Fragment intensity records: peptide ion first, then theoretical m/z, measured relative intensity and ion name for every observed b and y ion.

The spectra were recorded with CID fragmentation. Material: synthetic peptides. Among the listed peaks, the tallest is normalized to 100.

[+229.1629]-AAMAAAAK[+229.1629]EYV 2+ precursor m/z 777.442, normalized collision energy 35
301.2073;13% (b(1))
372.2444;22% (b(2))
503.2849;25% (b(3))
526.3029;1% (y(8) 2+)
572.8493;24% (b(8) 2+)
574.3220;29% (b(4))
637.3705;100% (b(9) 2+)
645.3591;30% (b(5))
716.3962;24% (b(6))
718.9022;89% (b(10) 2+)
767.4501;10% (y(4))
787.4333;8% (b(7))
838.4872;21% (y(5))
909.5243;24% (y(6))
980.5614;30% (y(7))
1051.5985;27% (y(8))
1182.6390;17% (y(9))
1253.6761;15% (y(10))

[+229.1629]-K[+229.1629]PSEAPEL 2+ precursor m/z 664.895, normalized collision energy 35
358.1973;21% (y(3))
429.2344;4% (y(4))
450.7814;61% (b(4) 2+)
486.2999;53% (b(5) 2+)
534.8263;10% (b(6) 2+)
587.4281;44% (b(1))
599.3476;100% (b(7) 2+)
742.3618;17% (y(7))
771.5129;2% (b(3))
900.5555;16% (b(4))
971.5926;43% (b(5))

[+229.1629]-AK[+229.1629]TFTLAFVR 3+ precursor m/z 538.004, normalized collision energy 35
175.1190;9% (y(1))
274.1874;13% (y(2))
301.2073;2% (b(1))
329.7362;6% (b(2) 2+)
380.2601;6% (b(3) 2+)
421.2558;2% (y(3))
453.7943;14% (b(4) 2+)
492.2929;4% (y(4))
504.3181;16% (b(5) 2+)
560.8602;28% (b(6) 2+)
596.3787;100% (b(7) 2+)
605.3770;6% (y(5))
656.4030;19% (y(9) 2+)
669.9129;53% (b(8) 2+)
706.4246;12% (y(6))
719.4471;18% (b(9) 2+)
853.4930;4% (y(7))
954.5407;3% (y(8))

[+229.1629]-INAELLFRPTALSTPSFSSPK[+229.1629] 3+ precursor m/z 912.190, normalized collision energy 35
343.2543;21% (b(1))
376.2757;21% (y(1))
457.2972;16% (b(2))
473.3285;100% (y(2))
489.7765;11% (y(7) 2+)
528.3343;11% (b(3))
540.3004;2% (y(8) 2+)
560.3605;24% (y(3))
593.8609;39% (b(8) 2+)
640.3584;3% (y(10) 2+)
647.3926;33% (y(4))
657.3769;44% (b(4))
675.8770;12% (y(11) 2+)
692.9111;6% (b(10) 2+)
726.4008;2% (y(12) 2+)
728.4297;10% (b(11) 2+)
770.4610;40% (b(5))
774.9272;4% (y(13) 2+)
784.9717;1% (b(12) 2+)
794.4610;22% (y(5))
828.4877;30% (b(13) 2+)
852.9777;20% (y(14) 2+)
879.0116;4% (b(14) 2+)
881.4930;25% (y(6))
883.5450;50% (b(6))
926.5120;21% (y(15) 2+)
927.5380;4% (b(15) 2+)
971.0540;22% (b(16) 2+)
978.5458;98% (y(7))
983.0540;14% (y(16) 2+)
1030.6134;44% (b(7))
1039.5961;39% (y(17) 2+)
1079.5934;23% (y(8))
1088.1042;47% (b(18) 2+)
1104.1173;22% (y(18) 2+)
1131.6202;59% (b(19) 2+)
1139.6359;15% (y(19) 2+)
1166.6255;25% (y(9))
1180.1466;10% (b(20) 2+)
1186.7146;12% (b(8))
1196.6573;56% (y(20) 2+)
1279.7096;17% (y(10))
1350.7467;7% (y(11))
1384.8149;8% (b(10))
1451.7943;2% (y(12))
1455.8522;2% (b(11))
1548.8470;24% (y(13))
1568.9362;6% (b(12))
1655.9683;5% (b(13))
1704.9482;1% (y(14))
1757.0159;14% (b(14))

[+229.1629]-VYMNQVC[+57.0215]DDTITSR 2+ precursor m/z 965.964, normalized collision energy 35
329.2386;25% (b(1))
363.1987;6% (y(3))
476.2827;4% (y(4))
492.3019;35% (b(2))
533.7453;8% (y(9) 2+)
577.3304;100% (y(5))
623.3424;23% (b(3))
692.3574;83% (y(6))
737.3854;22% (b(4))
807.3843;12% (y(7))
865.4440;57% (b(5))
1066.4834;24% (y(9))
1124.5430;9% (b(7))
1194.5419;12% (y(10))
1239.5699;67% (b(8))
1308.5848;32% (y(11))
1354.5969;85% (b(9))
1439.6254;23% (y(12))
1455.6445;7% (b(10))
1568.7286;11% (b(11))
1602.6887;51% (y(13))
1669.7764;2% (b(12))
1756.8083;5% (b(13))

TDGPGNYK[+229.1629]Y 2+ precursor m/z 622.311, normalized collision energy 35
408.7263;1% (y(4) 2+)
428.1776;2% (b(5))
437.2370;1% (y(5) 2+)
485.7634;37% (y(6) 2+)
514.2742;100% (y(7) 2+)
531.7745;25% (b(8) 2+)
539.3391;55% (y(2))
542.2205;6% (b(6))
571.7876;6% (y(8) 2+)
702.4024;39% (y(3))
705.2839;7% (b(7))
816.4453;10% (y(4))
873.4668;4% (y(5))
970.5195;2% (y(6))
1027.5410;2% (y(7))

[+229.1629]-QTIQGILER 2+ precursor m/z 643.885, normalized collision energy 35
304.1616;5% (y(2))
358.2288;53% (b(1))
417.2456;13% (y(3))
459.2765;34% (b(2))
530.3297;5% (y(4))
572.3605;36% (b(3))
587.3511;34% (y(5))
700.4191;47% (b(4))
715.4097;33% (y(6))
757.4406;69% (b(5))
828.4938;36% (y(7))
870.5247;98% (b(6))
929.5414;100% (y(8))
983.6087;47% (b(7))
1112.6512;84% (b(8))

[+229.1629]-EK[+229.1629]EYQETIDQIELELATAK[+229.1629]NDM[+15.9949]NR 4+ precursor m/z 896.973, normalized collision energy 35
423.2603;27% (b(3) 2+)
436.1973;18% (y(3))
504.7920;9% (b(4) 2+)
568.8212;27% (b(5) 2+)
633.3271;73% (y(9) 2+)
683.8664;64% (b(7) 2+)
689.8691;18% (y(10) 2+)
740.4084;55% (b(8) 2+)
797.9219;100% (b(9) 2+)
810.9325;36% (y(12) 2+)
845.5133;9% (b(3))
859.7725;9% (y(20) 3+)
861.9512;100% (b(10) 2+)
875.4538;36% (y(13) 2+)
918.4932;55% (b(11) 2+)
931.9958;18% (y(14) 2+)
974.2089;27% (b(19) 3+)
983.0145;73% (b(12) 2+)
996.0251;36% (y(15) 2+)
1022.5250;27% (y(6))
1039.5565;27% (b(13) 2+)
1050.5656;55% (b(21) 3+)
1053.5386;45% (y(16) 2+)
1104.0779;45% (b(14) 2+)
1110.0806;18% (y(17) 2+)
1136.6353;9% (b(5))
1137.5917;27% (b(23) 3+)
1160.6045;45% (y(18) 2+)
1196.1384;18% (b(16) 2+)
1225.1257;18% (y(19) 2+)
1265.6777;27% (b(6))

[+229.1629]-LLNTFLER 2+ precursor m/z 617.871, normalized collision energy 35
175.1190;8% (y(1))
304.1616;4% (y(2))
343.2543;43% (b(1))
417.2456;5% (y(3))
456.3383;28% (b(2))
564.3140;8% (y(4))
570.3813;27% (b(3))
665.3617;13% (y(5))
671.4290;42% (b(4))
779.4046;39% (y(6))
818.4974;70% (b(5))
892.4887;82% (y(7))
931.5814;61% (b(6))
1060.6240;100% (b(7))

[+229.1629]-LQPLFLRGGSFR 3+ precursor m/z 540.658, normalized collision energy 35
175.1190;12% (y(1))
233.6241;4% (y(4) 2+)
322.1874;4% (y(2))
340.1854;2% (y(6) 2+)
343.2543;22% (b(1))
396.7274;6% (y(7) 2+)
466.2408;6% (y(4))
470.2616;12% (y(8) 2+)
471.3128;100% (b(2))
523.2623;58% (y(5))
526.8036;6% (y(9) 2+)
549.3553;20% (b(7) 2+)
568.3656;2% (b(3))
575.3300;36% (y(10) 2+)
577.8660;2% (b(8) 2+)
606.3767;6% (b(9) 2+)
639.3593;24% (y(11) 2+)
649.8928;42% (b(10) 2+)
681.4497;42% (b(4))
723.4269;80% (b(11) 2+)
828.5181;24% (b(5))
941.6022;6% (b(6))